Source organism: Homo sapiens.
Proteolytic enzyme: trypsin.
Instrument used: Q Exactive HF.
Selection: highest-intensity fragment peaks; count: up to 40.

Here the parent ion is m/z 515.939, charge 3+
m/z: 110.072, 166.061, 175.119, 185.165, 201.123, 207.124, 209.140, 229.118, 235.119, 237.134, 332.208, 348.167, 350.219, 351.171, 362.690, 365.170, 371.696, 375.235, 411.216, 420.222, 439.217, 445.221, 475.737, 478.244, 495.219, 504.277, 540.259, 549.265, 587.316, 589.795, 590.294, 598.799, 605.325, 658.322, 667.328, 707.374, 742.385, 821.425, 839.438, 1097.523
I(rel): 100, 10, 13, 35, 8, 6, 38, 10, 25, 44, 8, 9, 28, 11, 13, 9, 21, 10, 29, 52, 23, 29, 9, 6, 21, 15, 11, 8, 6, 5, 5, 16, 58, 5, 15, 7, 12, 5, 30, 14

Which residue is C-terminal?
Arginine (R).

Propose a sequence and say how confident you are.
LVHVEEPHTETVR
Posterior probability: 0.99

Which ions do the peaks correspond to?
110.07,immonium H
175.12,y1
185.17,a2
201.12,int. TV
207.12,int. PH-CO
209.14,int. VH-CO
229.12,int. VE
235.12,int. PH
237.13,int. VH
332.21,b3-H2O
350.22,b3
362.69,y6-H2O²⁺
371.70,y6²⁺
375.24,y3
411.22,y7-H2O²⁺
420.22,y7²⁺
445.22,y11³⁺
475.74,y8-H2O²⁺
478.24,y12³⁺
495.22,int. HVEE
504.28,y4
540.26,y9-H2O²⁺
549.27,y9²⁺
587.32,y5-H2O
589.80,y10-H2O²⁺
590.29,y10-H2O²⁺+i
598.80,y10²⁺
605.33,y5
658.32,y11-H2O²⁺
667.33,y11²⁺
707.37,b6
742.39,y6
821.43,y7-H2O
839.44,y7
1097.52,y9